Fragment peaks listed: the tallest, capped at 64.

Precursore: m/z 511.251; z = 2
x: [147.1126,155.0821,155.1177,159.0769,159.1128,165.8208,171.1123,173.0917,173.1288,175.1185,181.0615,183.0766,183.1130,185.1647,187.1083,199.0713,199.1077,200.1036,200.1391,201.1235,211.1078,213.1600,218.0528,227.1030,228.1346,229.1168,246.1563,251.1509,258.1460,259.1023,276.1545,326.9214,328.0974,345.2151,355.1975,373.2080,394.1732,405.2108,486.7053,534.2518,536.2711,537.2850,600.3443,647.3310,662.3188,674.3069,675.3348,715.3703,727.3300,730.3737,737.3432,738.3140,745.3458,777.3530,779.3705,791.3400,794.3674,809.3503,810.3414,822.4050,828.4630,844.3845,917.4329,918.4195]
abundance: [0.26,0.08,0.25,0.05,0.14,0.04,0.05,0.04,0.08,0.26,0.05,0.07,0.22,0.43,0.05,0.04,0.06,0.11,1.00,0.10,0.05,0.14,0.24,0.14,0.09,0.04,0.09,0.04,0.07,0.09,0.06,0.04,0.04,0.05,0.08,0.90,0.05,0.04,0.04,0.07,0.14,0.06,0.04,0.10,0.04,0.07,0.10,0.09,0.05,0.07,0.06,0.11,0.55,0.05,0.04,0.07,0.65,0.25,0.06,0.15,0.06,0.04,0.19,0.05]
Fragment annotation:
147.11 y1
200.14 a2
211.11 b2-NH3
228.13 b2
258.15 y2-H2O
259.10 int. GSN
276.15 y2
355.20 y3-H2O
373.21 y3
536.27 y4
737.34 y6
794.37 y7
Match: NIGSNYPEK (prob. 99%)
Formula: C44H68N12O16 | Theoretical neutral mass: 1020.4876 Da | Explained intensity: 39% | Bonds covered: 6 of 8 | Organism: Homo sapiens | Order not fixed by the main ion series: N1-I2, S4-N5

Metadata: Biological source: Homo sapiens. The sample: material: cells; extract: streptavidin pull-down of biotinylated proteins. The digest was prepared with trypsin. Measured on Q Exactive HF. Charge deconvolution was applied to those fragments whose charge was readable.